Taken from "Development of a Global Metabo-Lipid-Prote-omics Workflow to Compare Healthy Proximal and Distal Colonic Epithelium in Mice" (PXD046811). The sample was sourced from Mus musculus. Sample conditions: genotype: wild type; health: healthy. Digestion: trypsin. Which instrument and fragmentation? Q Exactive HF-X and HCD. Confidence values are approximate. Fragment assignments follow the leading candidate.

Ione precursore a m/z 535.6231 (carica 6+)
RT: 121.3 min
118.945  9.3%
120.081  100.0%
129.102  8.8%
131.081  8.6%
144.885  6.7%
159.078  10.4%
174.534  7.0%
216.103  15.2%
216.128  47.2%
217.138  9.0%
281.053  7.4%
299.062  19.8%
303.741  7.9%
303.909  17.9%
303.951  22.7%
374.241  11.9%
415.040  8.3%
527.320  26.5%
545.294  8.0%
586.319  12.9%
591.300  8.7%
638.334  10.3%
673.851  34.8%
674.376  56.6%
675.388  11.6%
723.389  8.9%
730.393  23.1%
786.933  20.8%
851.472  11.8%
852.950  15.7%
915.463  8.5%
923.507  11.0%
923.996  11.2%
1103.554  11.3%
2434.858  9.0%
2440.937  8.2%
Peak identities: imm F 120.081, b(6) 674.376, y(11)^2 673.851, b(5) 527.320, y(12)^2 730.393, y(13)^2 786.933, y(5) 586.319, y(3) 374.241, y(7) 851.472, b(11) 1103.554, y(16)^2 923.507, internal GT 159.078, y(10)^2 638.334, y(6) 723.389, y(1)-18 129.102, internal GT-28 131.081, y(9)^2 545.294
Peptide candidates:
#1 KVEAVFVGTGDLFAAMLLAWTHKHPDNLK [90%]
Elemental formula: C149H230N38O39S
Theoretical neutral mass: 3207.6903 Da
Mass error: +1.4 ppm
Intensity explained: 60%
Source protein: Pyridoxal kinase (Pdxk, Q8K183)
Organism: Mus musculus
Measured neutral mass: 3207.695 Da